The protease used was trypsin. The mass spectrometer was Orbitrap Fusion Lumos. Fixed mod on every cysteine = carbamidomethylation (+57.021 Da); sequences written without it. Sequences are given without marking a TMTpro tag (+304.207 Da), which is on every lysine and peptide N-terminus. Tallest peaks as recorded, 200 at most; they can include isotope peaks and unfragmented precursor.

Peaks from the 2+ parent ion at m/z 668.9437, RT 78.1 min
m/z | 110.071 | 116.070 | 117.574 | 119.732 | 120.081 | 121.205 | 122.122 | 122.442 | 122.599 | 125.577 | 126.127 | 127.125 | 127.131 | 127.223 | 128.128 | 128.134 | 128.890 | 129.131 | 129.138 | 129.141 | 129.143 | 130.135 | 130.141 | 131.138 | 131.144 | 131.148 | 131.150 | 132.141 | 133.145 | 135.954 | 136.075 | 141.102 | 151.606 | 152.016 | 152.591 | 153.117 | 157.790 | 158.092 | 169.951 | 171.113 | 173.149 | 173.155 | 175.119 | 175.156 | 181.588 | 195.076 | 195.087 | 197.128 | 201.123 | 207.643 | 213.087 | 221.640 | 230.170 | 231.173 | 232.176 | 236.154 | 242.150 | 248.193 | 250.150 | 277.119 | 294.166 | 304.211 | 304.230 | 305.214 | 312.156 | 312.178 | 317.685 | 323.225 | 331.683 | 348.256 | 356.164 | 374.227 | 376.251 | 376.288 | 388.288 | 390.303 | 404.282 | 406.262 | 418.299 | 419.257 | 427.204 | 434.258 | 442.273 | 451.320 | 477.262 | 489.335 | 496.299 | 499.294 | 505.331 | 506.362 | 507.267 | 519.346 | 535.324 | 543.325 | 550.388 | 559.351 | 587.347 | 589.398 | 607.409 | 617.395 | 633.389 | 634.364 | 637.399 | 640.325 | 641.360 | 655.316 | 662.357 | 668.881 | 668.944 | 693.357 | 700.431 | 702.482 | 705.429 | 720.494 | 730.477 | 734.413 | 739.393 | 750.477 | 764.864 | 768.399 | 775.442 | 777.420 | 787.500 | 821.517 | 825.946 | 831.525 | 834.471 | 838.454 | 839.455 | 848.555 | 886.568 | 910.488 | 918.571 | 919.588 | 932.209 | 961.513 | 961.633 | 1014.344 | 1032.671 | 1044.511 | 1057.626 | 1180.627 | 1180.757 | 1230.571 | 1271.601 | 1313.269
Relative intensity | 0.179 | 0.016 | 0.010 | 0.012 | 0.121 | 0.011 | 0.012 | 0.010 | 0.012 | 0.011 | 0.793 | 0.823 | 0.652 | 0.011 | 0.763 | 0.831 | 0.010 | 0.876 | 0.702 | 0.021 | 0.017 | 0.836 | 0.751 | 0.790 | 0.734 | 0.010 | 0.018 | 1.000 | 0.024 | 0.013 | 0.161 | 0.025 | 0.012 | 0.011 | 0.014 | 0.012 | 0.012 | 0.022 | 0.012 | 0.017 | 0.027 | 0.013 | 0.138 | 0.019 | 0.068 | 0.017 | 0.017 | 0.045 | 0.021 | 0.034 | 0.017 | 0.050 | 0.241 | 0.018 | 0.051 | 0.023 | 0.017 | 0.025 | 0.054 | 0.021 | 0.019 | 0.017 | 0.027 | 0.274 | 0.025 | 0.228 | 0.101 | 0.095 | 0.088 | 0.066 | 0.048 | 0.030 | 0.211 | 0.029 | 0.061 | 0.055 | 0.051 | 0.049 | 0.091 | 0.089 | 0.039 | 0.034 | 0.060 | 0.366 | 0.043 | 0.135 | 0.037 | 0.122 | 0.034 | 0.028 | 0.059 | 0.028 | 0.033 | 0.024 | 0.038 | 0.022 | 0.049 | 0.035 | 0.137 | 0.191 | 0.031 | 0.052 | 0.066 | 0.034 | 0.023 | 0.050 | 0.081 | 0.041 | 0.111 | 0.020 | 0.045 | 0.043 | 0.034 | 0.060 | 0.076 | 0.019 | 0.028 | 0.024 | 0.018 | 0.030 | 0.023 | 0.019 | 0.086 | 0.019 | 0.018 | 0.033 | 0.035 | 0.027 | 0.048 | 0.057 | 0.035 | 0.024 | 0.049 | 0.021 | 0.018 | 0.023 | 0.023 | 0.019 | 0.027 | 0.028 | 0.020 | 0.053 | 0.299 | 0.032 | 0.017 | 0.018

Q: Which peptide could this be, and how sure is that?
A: AIQIGVK - 99%

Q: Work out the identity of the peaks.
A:
| m/z | ion |
|---|---|
| 126.127 | tag reporter |
| 127.125 | tag reporter |
| 127.131 | tag reporter |
| 128.128 | tag reporter |
| 128.134 | tag reporter |
| 129.131 | tag reporter |
| 129.138 | tag reporter |
| 129.141 | tag reporter |
| 129.143 | tag reporter |
| 130.135 | tag reporter |
| 130.141 | tag reporter |
| 131.138 | tag reporter |
| 131.144 | tag reporter |
| 131.148 | tag reporter |
| 131.150 | tag reporter |
| 132.141 | tag reporter |
| 133.145 | tag reporter |
| 305.214 | intact tag |
| 348.256 | a1 |
| 376.251 | b1 |
| 451.320 | y1 |
| 489.335 | b2 |
| 550.388 | y2 |
| 589.398 | a3 |
| 607.409 | y3 |
| 617.395 | b3 |
| 668.944 | parent++ |
| 702.482 | y4-H2O |
| 720.494 | y4 |
| 730.477 | b4 |
| 787.500 | b5 |
| 831.525 | y5-NH3 |
| 848.555 | y5 |
| 886.568 | b6 |
| 961.633 | y6 |

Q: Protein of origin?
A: Deoxyribonuclease TATDN1 (Tatdn1, Q6P8M1), residues 39 to 45.

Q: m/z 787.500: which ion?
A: The ion b5 accounts for m/z 787.500: the first 5 residues (AIQIG), charge 1+.

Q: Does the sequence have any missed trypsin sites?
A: None were missed.